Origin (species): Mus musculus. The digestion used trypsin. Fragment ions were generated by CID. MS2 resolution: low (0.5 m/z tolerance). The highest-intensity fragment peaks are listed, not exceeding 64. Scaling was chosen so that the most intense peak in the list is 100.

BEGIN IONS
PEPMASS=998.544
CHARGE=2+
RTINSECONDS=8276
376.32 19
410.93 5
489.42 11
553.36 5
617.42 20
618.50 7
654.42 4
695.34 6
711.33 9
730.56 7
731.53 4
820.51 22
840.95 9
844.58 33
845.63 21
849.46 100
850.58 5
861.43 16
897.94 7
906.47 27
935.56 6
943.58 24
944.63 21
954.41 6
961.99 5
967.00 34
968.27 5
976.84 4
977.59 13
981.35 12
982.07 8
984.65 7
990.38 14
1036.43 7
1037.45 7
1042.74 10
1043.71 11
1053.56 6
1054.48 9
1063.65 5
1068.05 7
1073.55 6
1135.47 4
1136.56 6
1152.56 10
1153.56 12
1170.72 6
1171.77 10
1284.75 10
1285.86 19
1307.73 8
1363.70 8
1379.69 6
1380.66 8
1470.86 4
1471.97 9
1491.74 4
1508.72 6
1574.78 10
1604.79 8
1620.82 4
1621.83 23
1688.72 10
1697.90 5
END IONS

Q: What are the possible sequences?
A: NANPEWNQVVNLQIK[TMT6plex] (99%)

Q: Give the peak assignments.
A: 376.32 = y1; 489.42 = y2; 617.42 = y3; 618.50 = y3+i; 695.34 = b6-NH3; 730.56 = y4; 731.53 = y4+i; 844.58 = y5; 845.63 = y5+i; 849.46 = y12^2; 943.58 = y6; 954.41 = b8; 990.38 = parent-NH3^2; 1036.43 = b9-NH3; 1042.74 = y7; 1053.56 = b9; 1135.47 = b10-NH3; 1152.56 = b10; 1170.72 = y8; 1284.75 = y9; 1379.69 = b12; 1470.86 = y10; 1620.82 = b14

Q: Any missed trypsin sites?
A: No missed cleavages.

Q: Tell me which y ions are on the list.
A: y1, y2, y3, y4, y5, y6, y7, y8, y9, y10 and y12.